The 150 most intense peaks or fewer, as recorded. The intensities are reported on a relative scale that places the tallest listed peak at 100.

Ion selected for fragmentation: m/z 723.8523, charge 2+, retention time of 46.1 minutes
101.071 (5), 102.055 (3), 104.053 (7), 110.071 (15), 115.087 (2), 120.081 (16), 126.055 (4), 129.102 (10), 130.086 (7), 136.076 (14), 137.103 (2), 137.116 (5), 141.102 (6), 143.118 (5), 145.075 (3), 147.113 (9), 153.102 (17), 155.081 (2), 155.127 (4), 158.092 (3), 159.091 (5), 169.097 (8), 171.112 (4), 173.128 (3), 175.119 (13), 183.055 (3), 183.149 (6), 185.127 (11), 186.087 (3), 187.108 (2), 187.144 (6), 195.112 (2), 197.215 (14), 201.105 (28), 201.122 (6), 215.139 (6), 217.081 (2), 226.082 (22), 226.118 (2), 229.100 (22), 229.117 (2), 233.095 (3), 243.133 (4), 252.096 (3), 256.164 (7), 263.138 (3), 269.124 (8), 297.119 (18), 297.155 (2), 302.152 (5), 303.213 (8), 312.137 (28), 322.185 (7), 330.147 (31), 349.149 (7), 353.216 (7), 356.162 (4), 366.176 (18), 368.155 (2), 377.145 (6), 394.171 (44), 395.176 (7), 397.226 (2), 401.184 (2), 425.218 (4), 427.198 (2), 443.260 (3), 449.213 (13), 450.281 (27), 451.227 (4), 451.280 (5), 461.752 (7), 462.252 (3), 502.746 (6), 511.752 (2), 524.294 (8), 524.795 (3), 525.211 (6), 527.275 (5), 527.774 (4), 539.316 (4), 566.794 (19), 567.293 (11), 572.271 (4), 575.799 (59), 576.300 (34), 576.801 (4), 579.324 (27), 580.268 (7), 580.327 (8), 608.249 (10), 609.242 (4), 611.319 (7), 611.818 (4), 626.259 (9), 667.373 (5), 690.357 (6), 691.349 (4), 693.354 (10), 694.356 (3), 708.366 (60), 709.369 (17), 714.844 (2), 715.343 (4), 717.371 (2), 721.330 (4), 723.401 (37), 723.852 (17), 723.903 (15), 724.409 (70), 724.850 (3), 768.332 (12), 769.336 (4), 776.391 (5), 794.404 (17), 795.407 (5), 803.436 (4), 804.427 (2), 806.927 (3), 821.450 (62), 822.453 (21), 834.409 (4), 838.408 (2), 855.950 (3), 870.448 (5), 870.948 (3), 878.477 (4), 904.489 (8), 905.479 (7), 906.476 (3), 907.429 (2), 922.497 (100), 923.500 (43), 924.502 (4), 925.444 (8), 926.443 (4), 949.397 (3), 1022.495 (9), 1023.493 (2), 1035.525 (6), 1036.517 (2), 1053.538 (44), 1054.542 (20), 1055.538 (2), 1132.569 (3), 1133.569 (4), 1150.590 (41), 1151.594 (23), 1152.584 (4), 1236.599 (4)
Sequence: [-17.0265]-QNAPMTLEEFRK
Confidence: 0.99
PTMs: cyclisation to pyroglutamate on the N-terminus
Chemical formula: C63H99N17O20S
Calculated mass: 1445.6973 Da
Bonds covered: 10 of 11
Protein: Golgi-specific brefeldin A-resistance guanine nucleotide exchange factor 1 (GBF1, Q92538)
Organism: Homo sapiens
Neutral mass: 1445.690 Da
Interpreted peaks: 101.071 immonium Q, 102.055 immonium E, 104.053 immonium M, 120.081 immonium F, 129.102 y1-H2O, 130.086 y1-NH3, 141.102 AP-CO internal, 147.113 y1, 158.092 NA-CO internal, 169.097 AP internal, 186.087 NA internal, 187.144 TL-CO internal, 201.105 PM-CO internal, 215.139 TL internal, 226.082 b2, 229.100 PM internal, 233.095 MT internal, 243.133 LE internal, 269.124 a3, 297.119 b3, 303.213 y2, 312.137 PMT-H2O internal, 330.147 PMT internal, 366.176 a4, 377.145 b4-NH3, 394.171 b4, 395.176 b4 13C, 401.184 APMT internal, 450.281 y3, 461.752 y7(2+), 462.252 y7(2+) 13C, 525.211 b5, 527.275 y8(2+), 527.774 y8(2+) 13C, 566.794 y9-H2O(2+), 567.293 y9-H2O(2+) 13C, 572.271 PMTLE internal, 575.799 y9(2+), 576.300 y9(2+) 13C, 576.801 y9(2+) 13C2, 579.324 y4, 580.327 y4 13C, 608.249 b6-H2O, 611.319 y10(2+), 611.818 y10(2+) 13C, 626.259 b6, 690.357 y5-H2O, 708.366 y5, 709.369 y5 13C, 714.844 parent-H2O(2+), 715.343 parent-NH3(2+), 721.330 b7-H2O, 723.852 parent(2+), 803.436 y6-H2O, 804.427 y6-NH3, 821.450 y6, 822.453 y6 13C, 904.489 y7-H2O, 905.479 y7-NH3, 906.476 y7-NH3 13C, 922.497 y7, 923.500 y7 13C, 924.502 y7 13C2, 1035.525 y8-H2O, 1053.538 y8, 1054.542 y8 13C, 1055.538 y8 13C2, 1133.569 y9-NH3, 1150.590 y9, 1151.594 y9 13C

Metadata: The specimen is from Homo sapiens. Experimental condition: strain: HEK293; material: cells; extract: total proteome; method: SILAC labelling; fraction: 01. Proteins were cut into peptides with trypsin. Fragmentation method: HCD.